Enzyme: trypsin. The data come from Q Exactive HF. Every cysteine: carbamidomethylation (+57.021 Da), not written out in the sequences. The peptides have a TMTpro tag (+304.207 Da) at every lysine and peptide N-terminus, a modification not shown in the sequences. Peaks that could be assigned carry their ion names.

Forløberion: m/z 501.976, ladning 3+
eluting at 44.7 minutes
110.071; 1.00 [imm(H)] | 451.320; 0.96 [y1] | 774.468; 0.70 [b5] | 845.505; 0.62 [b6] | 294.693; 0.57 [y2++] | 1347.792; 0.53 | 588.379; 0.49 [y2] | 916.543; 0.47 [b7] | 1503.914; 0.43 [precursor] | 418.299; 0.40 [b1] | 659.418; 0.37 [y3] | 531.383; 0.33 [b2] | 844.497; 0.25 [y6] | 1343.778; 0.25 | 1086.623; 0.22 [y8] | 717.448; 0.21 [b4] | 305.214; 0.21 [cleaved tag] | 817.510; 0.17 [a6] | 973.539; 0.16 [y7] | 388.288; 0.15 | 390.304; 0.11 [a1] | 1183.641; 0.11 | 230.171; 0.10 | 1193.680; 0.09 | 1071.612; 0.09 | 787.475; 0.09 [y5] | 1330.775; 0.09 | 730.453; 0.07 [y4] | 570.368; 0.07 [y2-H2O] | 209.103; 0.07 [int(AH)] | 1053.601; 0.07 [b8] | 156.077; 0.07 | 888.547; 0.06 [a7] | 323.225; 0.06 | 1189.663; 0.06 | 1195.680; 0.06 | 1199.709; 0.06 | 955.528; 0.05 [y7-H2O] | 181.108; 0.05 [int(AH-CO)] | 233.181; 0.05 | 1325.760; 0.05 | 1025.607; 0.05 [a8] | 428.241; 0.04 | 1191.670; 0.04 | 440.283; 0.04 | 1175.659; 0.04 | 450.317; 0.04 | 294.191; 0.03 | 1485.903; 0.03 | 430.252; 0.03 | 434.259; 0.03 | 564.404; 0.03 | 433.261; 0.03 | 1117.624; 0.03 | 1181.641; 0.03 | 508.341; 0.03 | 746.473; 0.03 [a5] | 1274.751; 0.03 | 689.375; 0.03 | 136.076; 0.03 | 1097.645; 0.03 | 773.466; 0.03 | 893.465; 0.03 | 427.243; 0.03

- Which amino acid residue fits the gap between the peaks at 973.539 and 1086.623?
  Observed 113.084, residue mass 113.084, matched to leucine or isoleucine (L/I).

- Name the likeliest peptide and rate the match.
  IIEGGAAHK
ID confidence: 99%

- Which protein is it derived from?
  Disks large homolog 4 (Dlg4, P31016), residues 194 to 202; number of other genes with the same peptide: 1.

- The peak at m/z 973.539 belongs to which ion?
  The peak at m/z 973.539 is assigned to y7, which represents the last 7 residues (EGGAAHK), charge 1+.